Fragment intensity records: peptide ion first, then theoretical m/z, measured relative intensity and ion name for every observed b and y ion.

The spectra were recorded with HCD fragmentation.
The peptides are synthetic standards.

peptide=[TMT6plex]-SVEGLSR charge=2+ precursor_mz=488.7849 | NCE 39
175.119 999 y1
262.151 60 y2
317.202 230 b1
375.235 30 y3
416.271 270 b2
432.257 470 y4
545.313 310 b3
561.299 90 y5
602.335 769 b4
660.367 120 y6
715.419 280 b5

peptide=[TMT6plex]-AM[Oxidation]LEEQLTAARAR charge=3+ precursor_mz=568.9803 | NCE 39
175.119 999 y1
237.151 59 y4²⁺
246.156 206 y2
272.669 176 y5²⁺
301.207 470 b1
323.193 294 y6²⁺
379.735 264 y7²⁺
443.764 823 y8²⁺
448.243 500 b2
473.294 206 y4
508.286 646 y9²⁺
544.331 470 y5
561.327 500 b3
572.807 235 y10²⁺
629.349 558 y11²⁺
645.379 793 y6
690.369 382 b4
758.463 235 y7
765.911 118 b12²⁺
819.412 206 b5
947.471 118 b6

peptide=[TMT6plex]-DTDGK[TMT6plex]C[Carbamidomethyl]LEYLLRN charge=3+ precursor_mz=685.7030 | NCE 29
133.061 55 y1
345.197 389 b1
488.279 166 b5²⁺
561.272 833 b3
568.295 222 b6²⁺
624.837 166 b7²⁺
678.393 222 y5
689.358 833 b8²⁺
747.919 999 y10²⁺
770.890 389 b9²⁺
827.432 278 b10²⁺
855.956 166 y12²⁺
883.974 166 b11²⁺

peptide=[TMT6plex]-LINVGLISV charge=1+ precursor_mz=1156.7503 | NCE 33
205.118 10 y2
343.254 679 b1
456.338 639 b2
570.381 999 b3
669.450 609 b4
726.471 799 b5
839.555 979 b6
952.639 539 b7
1039.671 190 b8

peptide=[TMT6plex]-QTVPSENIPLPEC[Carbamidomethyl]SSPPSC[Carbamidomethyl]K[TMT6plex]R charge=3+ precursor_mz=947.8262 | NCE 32
175.119 70 y1
358.229 180 b1
459.276 300 b2
487.276 210 y6²⁺
530.792 60 y7²⁺
532.377 20 y2
558.345 999 b3
574.308 30 y8²⁺
654.324 150 y9²⁺
655.398 20 b4
692.407 20 y3
718.845 10 y10²⁺
742.430 70 b5
767.371 879 y11²⁺
779.440 10 y4
823.913 30 y12²⁺
871.472 220 b6
872.440 769 y13²⁺
876.492 70 y5
928.982 60 y14²⁺
973.545 270 y6
985.515 679 b7
986.003 60 y15²⁺
1050.524 20 y16²⁺
1060.577 80 y7
1094.040 20 y17²⁺
1098.599 490 b8
1142.567 440 y18²⁺
1147.609 70 y8
1192.101 40 y19²⁺
1195.652 20 b9
1242.625 60 y20²⁺
1307.640 100 y9
1308.736 180 b10
1334.180 40 b20²⁺
1436.682 40 y10
1533.735 390 y11
1646.819 40 y12
1743.872 210 y13

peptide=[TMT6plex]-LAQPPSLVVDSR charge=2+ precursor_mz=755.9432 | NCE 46
175.119 230 y1
262.151 999 y2
343.254 529 b1
377.178 30 y3
414.291 430 b2
476.246 10 y4
542.350 420 b3
575.315 30 y5
639.403 10 b4
688.399 20 y6
775.431 30 y7
823.488 40 b6
872.484 40 y8
936.572 10 b7
969.536 80 y9
1168.632 20 y11

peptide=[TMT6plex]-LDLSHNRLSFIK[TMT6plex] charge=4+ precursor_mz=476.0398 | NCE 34
245.184 41 y2²⁺
343.254 41 b1
355.872 68 b7³⁺
376.276 999 y1
393.566 41 b8³⁺
398.232 27 b5²⁺
415.254 315 y8³⁺
422.577 233 b9³⁺
444.265 96 y9³⁺
455.253 27 b6²⁺
458.281 630 b2
471.600 96 b10³⁺
481.959 123 y10³⁺
489.360 342 y2
496.826 55 y6²⁺
509.294 14 b11³⁺
533.304 41 b7²⁺
553.848 520 y7²⁺
571.365 219 b3
589.846 27 b8²⁺
622.377 438 y8²⁺
633.362 287 b9²⁺
636.428 68 y3
658.397 178 b4
665.893 164 y9²⁺
706.896 356 b10²⁺
723.460 41 y4
836.544 14 y5

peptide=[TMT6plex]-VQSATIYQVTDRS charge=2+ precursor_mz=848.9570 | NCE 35
262.151 999 y2
329.239 789 b1
377.178 60 y3
457.297 390 b2
478.226 100 y4
544.329 190 b3
577.294 90 y5
615.366 240 b4
705.353 50 y6
716.414 470 b5
796.436 180 b12²⁺
829.498 450 b6
868.416 150 y7
981.500 90 y8
992.561 200 b7
1082.548 100 y9
1120.620 160 b8
1153.585 120 y10
1219.688 50 b9
1240.617 170 y11
1368.675 230 y12
1435.763 50 b11

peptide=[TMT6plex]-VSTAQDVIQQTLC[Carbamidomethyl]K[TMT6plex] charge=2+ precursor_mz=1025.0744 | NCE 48
329.239 659 b1
376.276 260 y1
416.271 460 b2
517.318 370 b3
536.306 300 y2
588.355 250 b4
649.390 110 y3
716.414 150 b5
750.438 60 y4
831.441 999 b6
878.497 30 y5
930.509 160 b7
1043.593 50 b8